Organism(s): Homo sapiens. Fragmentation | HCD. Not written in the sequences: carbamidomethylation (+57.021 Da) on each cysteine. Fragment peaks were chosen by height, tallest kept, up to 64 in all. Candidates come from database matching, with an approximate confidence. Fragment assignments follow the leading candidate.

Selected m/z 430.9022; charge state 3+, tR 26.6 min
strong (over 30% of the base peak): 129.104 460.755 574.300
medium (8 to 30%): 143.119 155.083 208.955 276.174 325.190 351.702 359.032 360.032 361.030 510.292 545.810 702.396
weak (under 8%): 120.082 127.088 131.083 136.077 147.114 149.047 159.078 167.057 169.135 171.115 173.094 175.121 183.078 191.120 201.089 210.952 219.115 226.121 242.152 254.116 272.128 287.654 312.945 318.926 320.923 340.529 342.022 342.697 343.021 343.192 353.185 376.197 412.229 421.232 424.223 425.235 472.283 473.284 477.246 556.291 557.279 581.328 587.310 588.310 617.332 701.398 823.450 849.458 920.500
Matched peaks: y1 +R = 175.12, y3 +SN = 376.20, y4 +T = 477.25, y5 +P = 574.30, y5^2 = 287.65, y6 +K = 702.40, y6^2 = 351.70, y7 +F = 849.46, y7^2 = 425.24, y8 +A = 920.50, y8^2 = 460.76, y9^2 +V = 510.29, y9^3 = 340.53, y10^2 +A = 545.81, y11^2 +A = 581.33, b2 +EA = 201.09, b3 +A = 272.13, y5-H2O = 556.29, y5-NH3 = 557.28, y6-H2O^2 = 342.70, y6-NH3^2 = 343.19, b2-H2O = 183.08, b3-H2O = 254.12, b4-H2O = 353.19, b5-H2O = 424.22, a2 = 173.09, int(AV-CO) = 143.12, int(AV) = 171.12, int(AF-CO) = 191.12, int(AF) = 219.12, int(AAV) = 242.15, int(FK) = 276.17, imm F = 120.08
Proposed sequence: EAAVAFKPTSNR
Confidence: confident
Also possible: n/a
Formula: C56H91N17O18; Calculated monoisotopic mass: 1289.6728 Da; Bonds covered: 10 of 11; From protein: Epidermal growth factor receptor kinase substrate 8 (EPS8, Q12929); Protein positions: 508-519